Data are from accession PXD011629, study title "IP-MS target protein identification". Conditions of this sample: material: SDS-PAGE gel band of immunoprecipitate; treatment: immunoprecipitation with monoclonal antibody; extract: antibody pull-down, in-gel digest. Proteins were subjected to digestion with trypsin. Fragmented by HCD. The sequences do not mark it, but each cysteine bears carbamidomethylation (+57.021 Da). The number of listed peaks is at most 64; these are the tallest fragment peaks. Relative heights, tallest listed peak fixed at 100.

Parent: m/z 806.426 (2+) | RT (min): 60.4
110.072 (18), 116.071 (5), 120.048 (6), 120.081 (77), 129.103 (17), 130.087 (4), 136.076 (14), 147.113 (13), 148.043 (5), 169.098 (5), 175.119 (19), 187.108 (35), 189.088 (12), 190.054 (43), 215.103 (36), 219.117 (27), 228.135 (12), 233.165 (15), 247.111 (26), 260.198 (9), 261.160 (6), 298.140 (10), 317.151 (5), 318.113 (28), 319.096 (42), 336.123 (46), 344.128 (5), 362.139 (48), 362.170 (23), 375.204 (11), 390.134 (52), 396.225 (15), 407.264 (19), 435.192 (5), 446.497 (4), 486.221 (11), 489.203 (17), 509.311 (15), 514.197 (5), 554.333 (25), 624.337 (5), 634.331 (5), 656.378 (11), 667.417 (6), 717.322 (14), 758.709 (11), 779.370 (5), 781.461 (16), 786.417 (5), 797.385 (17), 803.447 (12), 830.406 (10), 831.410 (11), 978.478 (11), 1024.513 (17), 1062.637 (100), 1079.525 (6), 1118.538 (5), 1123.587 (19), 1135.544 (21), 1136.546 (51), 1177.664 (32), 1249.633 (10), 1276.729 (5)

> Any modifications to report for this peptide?
Yes, the following: oxidation on M3.

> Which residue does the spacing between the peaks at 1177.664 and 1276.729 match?
The interval measures 99.065 and matches valine (V), residue mass 99.068.

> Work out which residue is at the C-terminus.
K (lysine).

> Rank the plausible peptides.
STM(ox)VDPAINLFFLK
Probability correct: 0.99

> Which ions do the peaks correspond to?
mz,ion
120.081,immonium F
129.103,y1-H2O+
130.087,y1-NH3+
147.113,y1+
189.088,b2+
260.198,y2+
318.113,b3-H2O+
336.123,b3+
362.139,internal M(ox)VD
375.204,internal NLF
396.225,internal PAIN
407.264,y3+
435.192,b4+
486.221,b5-CH4SO+
509.311,internal PAINL
554.333,y4+
656.378,internal PAINLF
667.417,y5+
781.461,y6+
1062.637,y9+
1177.664,y10+
1276.729,y11+

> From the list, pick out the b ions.
b2, b3 and b4.

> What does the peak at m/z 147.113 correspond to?
The ion y1+ accounts for m/z 147.113: the last residue (K), charge 1+.